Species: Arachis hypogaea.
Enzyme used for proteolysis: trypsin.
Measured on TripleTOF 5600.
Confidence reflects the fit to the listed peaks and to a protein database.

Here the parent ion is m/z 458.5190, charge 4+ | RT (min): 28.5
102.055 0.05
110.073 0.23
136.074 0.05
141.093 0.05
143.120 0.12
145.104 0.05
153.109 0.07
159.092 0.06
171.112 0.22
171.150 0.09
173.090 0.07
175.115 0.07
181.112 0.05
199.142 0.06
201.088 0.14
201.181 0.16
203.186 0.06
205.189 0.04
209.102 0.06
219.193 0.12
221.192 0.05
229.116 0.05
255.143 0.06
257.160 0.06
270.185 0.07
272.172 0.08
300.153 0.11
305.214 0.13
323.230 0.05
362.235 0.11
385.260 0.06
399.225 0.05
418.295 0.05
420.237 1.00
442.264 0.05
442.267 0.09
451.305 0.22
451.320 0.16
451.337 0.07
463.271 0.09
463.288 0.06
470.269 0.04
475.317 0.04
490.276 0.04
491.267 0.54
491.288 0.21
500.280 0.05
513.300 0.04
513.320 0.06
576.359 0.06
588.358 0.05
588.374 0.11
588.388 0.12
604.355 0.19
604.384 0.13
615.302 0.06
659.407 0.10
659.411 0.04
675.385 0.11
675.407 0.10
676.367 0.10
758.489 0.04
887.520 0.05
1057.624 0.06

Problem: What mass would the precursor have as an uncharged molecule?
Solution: A neutral mass of 1830.047 Da follows from (m/z − 1.00728) × 4.

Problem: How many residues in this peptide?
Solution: Residue count: 12.

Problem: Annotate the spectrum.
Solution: 102.06 = Imm-E | 110.07 = Imm-H | 300.15 = int. VAE | 305.21 = cleaved tag | 399.23 = int. VVAE | 420.24 = b1 | 451.32 = y1 | 463.29 = a2 | 491.27 = b2 | 576.36 = a3 | 588.37 = y2 | 604.36 = b3 | 659.41 = y3 | 675.41 = b4 | 758.49 = y4 | 887.52 = y5 | 1057.62 = y7

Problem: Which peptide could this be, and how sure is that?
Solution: [iTRAQ8plex]-DALAVVAEVAHK[iTRAQ8plex] (confident, 99%)

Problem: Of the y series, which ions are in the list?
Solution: y1, y2, y3, y4, y5 and y7.

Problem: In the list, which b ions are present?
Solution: b1, b2, b3 and b4.